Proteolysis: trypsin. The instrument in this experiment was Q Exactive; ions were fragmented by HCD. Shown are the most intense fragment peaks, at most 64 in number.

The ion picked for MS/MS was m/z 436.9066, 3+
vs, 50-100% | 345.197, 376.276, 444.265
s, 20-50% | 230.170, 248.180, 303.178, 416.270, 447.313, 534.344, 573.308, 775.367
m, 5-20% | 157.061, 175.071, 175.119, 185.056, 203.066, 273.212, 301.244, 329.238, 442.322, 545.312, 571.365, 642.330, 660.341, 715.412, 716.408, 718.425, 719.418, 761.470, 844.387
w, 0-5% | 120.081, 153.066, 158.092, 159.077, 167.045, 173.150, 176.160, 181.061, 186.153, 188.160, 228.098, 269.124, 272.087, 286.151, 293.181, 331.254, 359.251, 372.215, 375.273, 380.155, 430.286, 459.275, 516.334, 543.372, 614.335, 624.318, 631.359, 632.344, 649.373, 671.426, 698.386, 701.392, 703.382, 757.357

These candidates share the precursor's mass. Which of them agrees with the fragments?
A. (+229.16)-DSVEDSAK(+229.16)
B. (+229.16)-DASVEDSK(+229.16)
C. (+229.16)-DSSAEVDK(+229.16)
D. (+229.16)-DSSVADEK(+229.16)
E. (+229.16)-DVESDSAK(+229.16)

E - (+229.16)-DVESDSAK(+229.16).

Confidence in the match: 99%
Explained peaks: 376.276 -> y_1 +K(+229.16); 447.313 -> y_2 +A; 534.344 -> y_3 +S; 649.373 -> y_4 +D; 345.197 -> b_1 +(+229.16)-D; 444.265 -> b_2 +V; 573.308 -> b_3 +E; 660.341 -> b_4 +S; 775.367 -> b_5 +D; 359.251 -> y_1-NH3; 430.286 -> y_2-NH3; 516.334 -> y_3-H2O; 631.359 -> y_4-H2O; 632.344 -> y_4-NH3; 642.330 -> b_4-H2O; 757.357 -> b_5-H2O; 844.387 -> b_6-H2O; 416.270 -> a_2; 545.312 -> a_3; 159.077 -> SA internal; 175.071 -> SD-CO internal; 185.056 -> SD-H2O internal; 203.066 -> SD internal; 230.170 -> tag ion